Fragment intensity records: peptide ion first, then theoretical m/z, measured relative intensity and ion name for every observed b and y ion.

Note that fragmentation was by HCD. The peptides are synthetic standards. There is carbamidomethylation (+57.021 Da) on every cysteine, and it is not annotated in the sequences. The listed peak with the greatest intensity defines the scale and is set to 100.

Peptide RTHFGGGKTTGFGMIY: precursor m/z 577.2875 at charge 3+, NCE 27
182.081 48 y1
258.156 2 b2
271.645 1 b4++
295.165 14 y2
300.156 2 b5++
395.215 7 b3
421.225 1 b8++
471.749 1 b9++
522.273 2 b10++
542.283 6 b4
550.783 1 b11++
599.305 2 b5
624.318 4 b12++
652.828 25 b13++
656.326 2 b6
713.348 2 b7
718.349 100 b14++
774.891 23 b15++
841.443 1 b8
942.490 1 b9

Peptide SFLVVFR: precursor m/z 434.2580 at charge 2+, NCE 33
175.119 13 y1
235.108 44 b2
317.208 1 y5++
322.187 8 y2
348.192 11 b3
421.256 45 y3
447.260 1 b4
520.324 70 y4
633.408 100 y5
780.477 2 y6

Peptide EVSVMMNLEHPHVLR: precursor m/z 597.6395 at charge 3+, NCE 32
175.119 16 y1
229.118 8 b2
262.669 3 y4++
288.203 10 y2
311.195 15 y5++
316.150 1 b3
379.725 13 y6++
387.271 7 y3
444.246 5 y7++
500.788 11 y8++
524.330 8 y4
557.809 37 y9++
621.383 100 y5
623.330 65 y10++
688.850 50 y11++
738.384 6 y12++
758.442 36 y6
781.900 23 y13++
831.434 1 y14++
887.485 22 y7
1000.569 10 y8
1114.612 10 y9
1245.652 4 y10

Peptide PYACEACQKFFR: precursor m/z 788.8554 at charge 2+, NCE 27
175.119 17 y1
261.123 36 b2
322.187 12 y2
332.160 30 b3
469.256 26 y3
492.191 10 b4
543.263 5 y8++
597.351 15 y4
621.234 18 b5
623.279 18 y9++
658.797 100 y10++
692.271 6 b6
725.409 13 y5
740.329 52 y11++
885.440 32 y6
956.477 48 y7
1085.520 30 y8
1108.455 10 b9
1245.550 46 y9
1255.523 8 b10
1316.587 62 y10
1402.592 7 b11
1479.651 15 y11

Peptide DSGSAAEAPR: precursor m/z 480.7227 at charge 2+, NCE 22
203.066 28 b2
272.172 25 y2
343.209 45 y3
347.120 16 b4
379.693 21 y8++
418.157 28 b5
472.251 49 y4
489.194 16 b6
543.289 100 y5
614.326 72 y6
701.358 32 y7
758.379 61 y8

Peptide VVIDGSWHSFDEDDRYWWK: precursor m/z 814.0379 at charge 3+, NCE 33
147.113 64 y1
199.144 100 b2
333.192 25 y2
477.235 34 y6++
842.363 65 y12++
953.463 40 y6
1007.429 60 y15++
1064.943 83 y16++
1121.485 72 y17++
1197.532 41 y8
1312.559 29 y9
1546.660 54 y11
1683.719 20 y12

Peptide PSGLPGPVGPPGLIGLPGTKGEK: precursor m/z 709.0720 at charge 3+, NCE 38
147.113 9 y1
185.092 10 b2
242.114 49 b3
333.177 13 y3
355.198 23 b4
358.701 19 y7++
415.243 2 y8++
452.250 3 b5
461.272 10 y4
500.295 1 y10++
509.272 16 b6
562.320 8 y5
606.325 2 b7
619.341 13 y6
633.874 2 y13++
682.401 13 y14++
705.393 11 b8
710.912 2 y15++
716.394 100 y7
760.446 1 y16++
762.414 23 b9
808.972 2 y17++
829.478 6 y8
837.483 3 y18++
859.467 3 b10
886.009 5 y19++
886.499 39 y9
942.551 5 y20++
999.583 11 y10
1013.541 18 b12
1112.667 3 y11
1126.625 13 b13
1169.689 3 y12
1266.742 9 y13
1296.731 4 b15
1363.794 6 y14
1409.815 1 b16
1420.816 5 y15

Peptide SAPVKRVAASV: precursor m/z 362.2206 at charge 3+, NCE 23
118.086 17 y1
159.076 27 b2
205.118 9 y2
369.735 4 b7++
405.253 82 b8++
415.266 2 y8++
440.772 8 b9++
446.261 1 y5
463.793 100 y9++
484.288 22 b10++
499.311 6 y10++
730.457 9 y7
809.499 18 b8
829.525 4 y8

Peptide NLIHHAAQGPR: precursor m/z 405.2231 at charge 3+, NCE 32
175.119 28 y1
228.134 16 b2
272.172 7 y2
329.193 28 y3
368.696 70 y7++
379.209 7 b7++
437.226 83 y8++
457.252 31 y4
493.768 29 y9++
528.289 31 y5
550.310 14 y10++
599.326 81 y6
736.385 100 y7

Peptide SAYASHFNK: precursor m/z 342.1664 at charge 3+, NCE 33
131.081 100 y2++
147.113 22 y1
159.076 15 b2
261.156 14 y2
273.145 10 y4++
316.661 7 y5++
322.140 1 b3
352.180 5 y6++
408.224 25 y3
433.711 2 y7++
545.283 11 y4
632.315 16 y5
703.352 15 y6
866.416 1 y7

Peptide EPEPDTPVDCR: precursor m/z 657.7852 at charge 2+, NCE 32
175.119 6 y1
227.103 9 b2
323.652 6 y5++
335.150 47 y2
356.145 2 b3
374.176 3 y6++
450.177 16 y3
480.216 27 y8++
549.245 6 y4
593.264 2 y10++
646.298 100 y5
669.273 1 b6
747.345 35 y6
862.372 15 y7
959.425 45 y8
980.421 1 b9
1088.468 7 y9

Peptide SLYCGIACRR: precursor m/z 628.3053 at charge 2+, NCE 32
175.119 100 y1
201.123 60 b2
331.220 5 y2
364.187 26 b3
366.700 12 y6++
446.716 27 y7++
491.251 6 y3
524.217 5 b4
528.247 79 y8++
562.288 11 y4
581.239 9 b5
584.789 17 y9++
694.323 4 b6
732.393 10 y6
765.360 3 b7
892.424 13 y7
1055.487 9 y8
1081.492 18 b9

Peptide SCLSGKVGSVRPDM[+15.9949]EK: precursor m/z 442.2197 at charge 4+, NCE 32
147.113 33 y1
212.099 2 y3++
248.070 54 b2
276.155 4 y2
317.155 2 b6++
318.139 2 y5++
361.154 8 b3
378.525 2 y10+++
396.189 3 y6++
421.224 11 y11+++
423.191 14 y3
440.231 19 y12+++
445.724 3 y7++
469.242 100 y13+++
489.240 8 y8++
505.208 2 b5
506.936 57 y14+++
517.750 85 y9++
560.280 20 y15+++
567.285 69 y10++
614.827 2 b12++
631.332 12 y11++
633.302 4 b6
635.271 7 y5
659.843 30 y12++
703.359 51 y13++
759.901 2 y14++
791.372 4 y6
1034.494 10 y9
1133.562 5 y10

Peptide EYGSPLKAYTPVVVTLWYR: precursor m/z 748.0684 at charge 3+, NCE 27
175.119 8 y1
293.113 8 b2
338.182 11 y2
369.700 2 y5++
419.235 3 y6++
437.167 6 b4
524.262 49 y3
555.777 6 b10++
566.829 44 y9++
604.303 15 b11++
617.353 6 y10++
637.346 43 y4
647.304 3 b6
653.838 16 b12++
703.372 15 b13++
734.403 2 y12++
738.393 100 y5
752.906 4 b14++
775.398 2 b7
798.451 3 y13++
803.430 5 b15++
837.462 90 y6
846.436 6 b8
903.519 11 y15++
936.530 84 y7
947.035 4 y16++
975.546 13 y17++
1009.499 10 b9
1035.599 13 y8
1110.547 39 b10
1132.651 41 y9
1306.668 17 b12
1405.736 9 b13
1467.799 3 y12